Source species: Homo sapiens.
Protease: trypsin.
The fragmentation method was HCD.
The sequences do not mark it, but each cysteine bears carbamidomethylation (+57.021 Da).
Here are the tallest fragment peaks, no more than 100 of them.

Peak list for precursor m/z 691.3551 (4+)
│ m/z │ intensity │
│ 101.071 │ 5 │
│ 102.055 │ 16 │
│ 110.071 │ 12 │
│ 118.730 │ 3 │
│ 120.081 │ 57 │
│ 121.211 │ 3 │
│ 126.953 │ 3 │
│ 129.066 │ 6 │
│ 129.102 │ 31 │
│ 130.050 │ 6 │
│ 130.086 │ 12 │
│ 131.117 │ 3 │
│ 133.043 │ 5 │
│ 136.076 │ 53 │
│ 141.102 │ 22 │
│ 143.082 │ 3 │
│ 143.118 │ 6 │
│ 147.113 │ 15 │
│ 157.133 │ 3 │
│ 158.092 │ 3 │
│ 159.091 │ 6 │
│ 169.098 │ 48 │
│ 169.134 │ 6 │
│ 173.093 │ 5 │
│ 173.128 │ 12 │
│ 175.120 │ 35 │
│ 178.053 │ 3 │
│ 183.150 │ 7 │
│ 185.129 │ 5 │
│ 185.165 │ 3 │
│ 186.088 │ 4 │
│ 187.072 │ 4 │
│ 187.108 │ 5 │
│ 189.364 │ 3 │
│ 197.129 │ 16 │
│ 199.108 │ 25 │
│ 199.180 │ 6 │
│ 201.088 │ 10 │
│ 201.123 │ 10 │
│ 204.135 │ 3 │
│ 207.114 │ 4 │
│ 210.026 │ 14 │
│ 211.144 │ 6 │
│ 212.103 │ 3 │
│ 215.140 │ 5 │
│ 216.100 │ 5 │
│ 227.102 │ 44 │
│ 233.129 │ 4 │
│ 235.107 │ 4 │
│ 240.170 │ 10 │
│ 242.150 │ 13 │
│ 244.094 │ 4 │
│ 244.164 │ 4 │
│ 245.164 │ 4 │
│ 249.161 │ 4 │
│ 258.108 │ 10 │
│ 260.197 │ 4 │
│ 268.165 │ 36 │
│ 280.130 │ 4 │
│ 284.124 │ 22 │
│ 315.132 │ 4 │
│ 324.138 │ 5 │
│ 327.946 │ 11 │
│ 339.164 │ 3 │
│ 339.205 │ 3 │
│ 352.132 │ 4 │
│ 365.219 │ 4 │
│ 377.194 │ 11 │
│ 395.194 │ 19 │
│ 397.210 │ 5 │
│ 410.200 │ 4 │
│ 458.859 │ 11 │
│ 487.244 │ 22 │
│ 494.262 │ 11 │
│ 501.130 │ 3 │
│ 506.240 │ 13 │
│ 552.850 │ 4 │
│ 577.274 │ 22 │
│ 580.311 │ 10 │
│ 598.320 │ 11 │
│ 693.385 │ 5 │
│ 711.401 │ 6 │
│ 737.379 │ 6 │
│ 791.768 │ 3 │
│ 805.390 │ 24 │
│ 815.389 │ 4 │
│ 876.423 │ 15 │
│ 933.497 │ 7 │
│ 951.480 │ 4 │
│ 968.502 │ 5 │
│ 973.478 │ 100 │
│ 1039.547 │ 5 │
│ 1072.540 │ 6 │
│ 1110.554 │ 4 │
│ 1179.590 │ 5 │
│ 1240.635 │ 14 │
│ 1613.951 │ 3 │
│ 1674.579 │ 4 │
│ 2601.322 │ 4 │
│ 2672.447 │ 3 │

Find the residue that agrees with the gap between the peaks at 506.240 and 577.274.
The spacing comes out at 71.034. That corresponds to alanine (A), residue mass 71.037.

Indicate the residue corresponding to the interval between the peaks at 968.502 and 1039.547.
The gap equals 71.045 and corresponds to alanine (A), which has a residue mass of 71.037.

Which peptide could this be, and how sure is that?
AGEGLGLIQEAASVPEPAVPADLAEMAR
Match confidence: 0.99
Other candidates: none

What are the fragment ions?
101.071 = a2, 102.055 = imm E, 129.066 = b2, 158.092 = y1-NH3, 175.120 = y1, 244.094 = int. GEG, 258.108 = b3, 268.165 = int. PAV, 284.124 = int. PAD, 315.132 = b4, 339.205 = int. AVPA, 365.219 = int. PAVP, 377.194 = y3, 395.194 = int. PEPA, 397.210 = int. EPAV, 410.200 = b5-H2O, 487.244 = y9++, 494.262 = int. PEPAV, 506.240 = y4, 577.274 = y5, 580.311 = b7-H2O, 598.320 = b7, 693.385 = b8-H2O, 711.401 = b8, 805.390 = y7, 876.423 = y8, 951.480 = b10-NH3, 968.502 = b10, 973.478 = y9, 1039.547 = b11, 1072.540 = y10, 1179.590 = b13-H2O, 1240.635 = y12

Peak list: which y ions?
y1, y3, y4, y5, y7, y8, y9, y10 and y12.

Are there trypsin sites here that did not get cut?
None.

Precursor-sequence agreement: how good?
A theoretical m/z of 691.3562 puts the error at -1.6 ppm.